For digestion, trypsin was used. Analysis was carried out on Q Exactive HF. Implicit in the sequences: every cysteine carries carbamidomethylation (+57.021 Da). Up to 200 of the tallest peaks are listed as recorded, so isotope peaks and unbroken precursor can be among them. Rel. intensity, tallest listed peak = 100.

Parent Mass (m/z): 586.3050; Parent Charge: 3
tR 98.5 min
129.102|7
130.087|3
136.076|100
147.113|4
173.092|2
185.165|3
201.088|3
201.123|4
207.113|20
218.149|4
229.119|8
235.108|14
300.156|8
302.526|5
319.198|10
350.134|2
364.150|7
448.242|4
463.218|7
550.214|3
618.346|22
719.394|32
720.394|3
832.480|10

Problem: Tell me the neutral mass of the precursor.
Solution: The expression (m/z − 1.00728) × 3 evaluates to 1755.893 Da.

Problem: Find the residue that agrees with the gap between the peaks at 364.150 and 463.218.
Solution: The gap equals 99.068 and corresponds to valine (V), which has a residue mass of 99.068.

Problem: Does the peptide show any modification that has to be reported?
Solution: No, there is none to report.

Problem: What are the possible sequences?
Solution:
* YAEVIDAYLTGLETAK (prob. 99%)

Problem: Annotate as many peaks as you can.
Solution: 129.10 -> y1-H2O | 130.09 -> y1-NH3 | 136.08 -> immonium Y | 147.11 -> y1 | 173.09 -> int(TA) | 201.09 -> int(AE) | 201.12 -> y2-NH3 | 207.11 -> a2 | 218.15 -> y2 | 229.12 -> int(EV) | 235.11 -> b2 | 300.16 -> int(AEV) | 319.20 -> y3 | 350.13 -> int(DAY) | 364.15 -> b3 | 448.24 -> y4 | 463.22 -> b4 | 618.35 -> y6 | 719.39 -> y7 | 720.39 -> y7 isotope | 832.48 -> y8

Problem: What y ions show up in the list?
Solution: y1, y2, y3, y4, y6, y7 and y8.

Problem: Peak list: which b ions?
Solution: b2, b3 and b4.

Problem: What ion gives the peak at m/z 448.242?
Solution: What appears at m/z 448.242 is y4, namely the last 4 residues (ETAK), charge 1+.

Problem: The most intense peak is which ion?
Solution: The peak at m/z 136.076 comes from immonium Y, that is, the immonium ion of tyrosine.